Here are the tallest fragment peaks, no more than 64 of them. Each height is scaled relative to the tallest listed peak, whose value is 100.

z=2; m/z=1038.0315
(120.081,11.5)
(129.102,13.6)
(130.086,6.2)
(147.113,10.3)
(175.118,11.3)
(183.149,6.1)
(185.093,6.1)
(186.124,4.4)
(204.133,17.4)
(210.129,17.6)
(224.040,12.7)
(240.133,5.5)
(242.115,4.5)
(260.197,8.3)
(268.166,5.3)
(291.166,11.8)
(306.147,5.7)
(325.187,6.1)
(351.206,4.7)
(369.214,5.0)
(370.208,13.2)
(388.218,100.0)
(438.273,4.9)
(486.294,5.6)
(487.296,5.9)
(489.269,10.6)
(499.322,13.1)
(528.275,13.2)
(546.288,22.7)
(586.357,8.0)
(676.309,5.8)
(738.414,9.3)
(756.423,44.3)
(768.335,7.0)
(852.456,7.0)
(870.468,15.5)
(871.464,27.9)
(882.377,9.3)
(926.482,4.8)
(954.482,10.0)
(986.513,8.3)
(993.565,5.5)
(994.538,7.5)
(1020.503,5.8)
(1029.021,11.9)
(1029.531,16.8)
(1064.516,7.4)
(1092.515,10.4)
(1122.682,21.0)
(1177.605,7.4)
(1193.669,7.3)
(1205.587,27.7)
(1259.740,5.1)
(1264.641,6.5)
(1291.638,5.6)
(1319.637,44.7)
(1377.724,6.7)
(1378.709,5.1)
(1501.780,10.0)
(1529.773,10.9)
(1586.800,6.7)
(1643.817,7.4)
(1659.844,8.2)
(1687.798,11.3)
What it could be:
* FADYRDNPLLNPLGTPSGK [confident]
Calculated mass: 2074.0484 Da
Mass error: +0.0 ppm
Bonds covered: 12 of 18
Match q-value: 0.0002
Order not shown by the fragments: F1-D3, Y4-D6, P8-L9, P12-L13
Annotation: 120.081: imm F, 129.102: y1-H2O, 130.086: y1-NH3, 147.113: y1, 185.093: internal PS, 186.124: y2-H2O, 204.133: y2, 242.115: internal PSG, 268.166: internal PLG, 291.166: y3, 306.147: a3, 325.187: internal NPL, 369.214: internal PLGT, 370.208: y4-H2O, 388.218: y4, 438.273: internal NPLL, 489.269: y5, 528.275: y6-H2O, 546.288: y6, 738.414: y8-H2O, 756.423: y8, 768.335: b6, 852.456: y9-H2O, 870.468: y9, 871.464: y16^2, 882.377: b7, 1029.021: parent-H2O^2, 1029.531: parent-NH3^2, 1064.516: a9, 1092.515: b9, 1177.605: a10, 1193.669: y12, 1205.587: b10, 1291.638: a11, 1319.637: b11, 1501.780: a13, 1529.773: b13, 1586.800: b14

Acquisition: The peptides come from proteins digested with trypsin. Spectra were acquired on Q Exactive HF.